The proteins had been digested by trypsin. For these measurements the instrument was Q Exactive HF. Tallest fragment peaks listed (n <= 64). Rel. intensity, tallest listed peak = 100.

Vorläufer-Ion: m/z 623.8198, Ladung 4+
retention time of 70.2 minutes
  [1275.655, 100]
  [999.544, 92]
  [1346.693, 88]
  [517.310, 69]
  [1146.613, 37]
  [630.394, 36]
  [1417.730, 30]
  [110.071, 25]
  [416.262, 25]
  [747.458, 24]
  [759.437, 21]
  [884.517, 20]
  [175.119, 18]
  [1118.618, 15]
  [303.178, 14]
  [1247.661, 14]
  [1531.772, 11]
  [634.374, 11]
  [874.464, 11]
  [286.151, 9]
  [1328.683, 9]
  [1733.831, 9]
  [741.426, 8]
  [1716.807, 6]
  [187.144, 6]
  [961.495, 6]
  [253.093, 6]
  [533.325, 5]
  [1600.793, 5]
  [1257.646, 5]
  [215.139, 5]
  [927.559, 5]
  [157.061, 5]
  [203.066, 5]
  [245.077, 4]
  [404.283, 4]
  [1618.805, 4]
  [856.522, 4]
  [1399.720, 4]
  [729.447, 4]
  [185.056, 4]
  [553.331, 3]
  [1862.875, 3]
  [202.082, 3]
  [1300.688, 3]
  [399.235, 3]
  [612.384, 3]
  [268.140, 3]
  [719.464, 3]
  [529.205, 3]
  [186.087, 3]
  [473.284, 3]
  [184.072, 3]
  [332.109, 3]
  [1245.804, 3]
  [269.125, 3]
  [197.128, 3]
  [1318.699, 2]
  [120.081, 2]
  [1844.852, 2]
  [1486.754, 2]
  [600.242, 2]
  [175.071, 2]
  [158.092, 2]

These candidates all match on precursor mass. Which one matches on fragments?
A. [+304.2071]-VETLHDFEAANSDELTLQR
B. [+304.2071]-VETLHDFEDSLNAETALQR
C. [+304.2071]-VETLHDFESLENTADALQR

Answer: A

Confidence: confident
Peaks accounted for:
ion	m/z
H immonium	110.071
F immonium	120.081
y1-NH3	158.092
internal SD-CO	175.071
y1	175.119
internal NS-H2O	184.072
internal SD-H2O	185.056
internal AN	186.087
internal TL-CO	187.144
internal TL-H2O	197.128
internal NS	202.082
internal SD	203.066
internal TL	215.139
internal DE	245.077
internal HD	253.093
y2-NH3	286.151
y2	303.178
internal SDE	332.109
y3-NH3	399.235
b1	404.283
y3	416.262
y4	517.310
internal HDFE	529.205
b2	533.325
y5-H2O	612.384
y5	630.394
b3	634.374
a4	719.464
b4-H2O	729.447
y6-H2O	741.426
b4	747.458
y6	759.437
a5	856.522
y7	874.464
b5	884.517
y8	961.495
b6	999.544
a7	1118.618
b7	1146.613
a8	1247.661
b8-H2O	1257.646
b8	1275.655
a9	1318.699
b9-H2O	1328.683
b9	1346.693
b10-H2O	1399.720
b10	1417.730
b11	1531.772
b12-H2O	1600.793
b12	1618.805
b13-NH3	1716.807
b13	1733.831
b14-H2O	1844.852
b14	1862.875